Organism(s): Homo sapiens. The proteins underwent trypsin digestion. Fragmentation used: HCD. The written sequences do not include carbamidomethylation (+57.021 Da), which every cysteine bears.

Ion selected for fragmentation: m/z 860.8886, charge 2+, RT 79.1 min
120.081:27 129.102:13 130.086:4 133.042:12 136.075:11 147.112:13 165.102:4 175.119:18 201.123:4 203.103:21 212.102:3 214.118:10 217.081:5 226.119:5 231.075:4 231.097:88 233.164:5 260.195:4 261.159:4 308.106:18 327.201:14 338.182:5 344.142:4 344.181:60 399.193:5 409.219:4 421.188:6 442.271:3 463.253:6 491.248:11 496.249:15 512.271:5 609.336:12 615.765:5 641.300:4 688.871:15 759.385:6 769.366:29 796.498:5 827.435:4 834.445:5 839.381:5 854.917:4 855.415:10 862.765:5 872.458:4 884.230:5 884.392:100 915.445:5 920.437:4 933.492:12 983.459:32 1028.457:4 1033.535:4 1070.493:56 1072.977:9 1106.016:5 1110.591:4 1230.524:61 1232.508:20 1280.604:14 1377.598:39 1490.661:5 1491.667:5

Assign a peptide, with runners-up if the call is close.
{"TELFCSVN(deam)CLSAYR": 0.99}

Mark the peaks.
120.081 [imm F] | 133.042 [imm C(cam)] | 136.075 [imm Y] | 175.119 [y1] | 201.123 [int. LS] | 203.103 [a2] | 231.097 [b2] | 233.164 [int. LF-CO] | 261.159 [int. LF] | 308.106 [int. FC] | 338.182 [y2] | 344.181 [b3] | 409.219 [y3] | 421.188 [int. LFC] | 463.253 [a4] | 491.248 [b4] | 496.249 [y4] | 609.336 [y5] | 615.765 [y10^2] | 769.366 [y6] | 884.392 [y7] | 983.459 [y8] | 1070.493 [y9] | 1230.524 [y10] | 1377.598 [y11]

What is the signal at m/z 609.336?
m/z 609.336 is y5: the last 5 residues (LSAYR), charge 1+.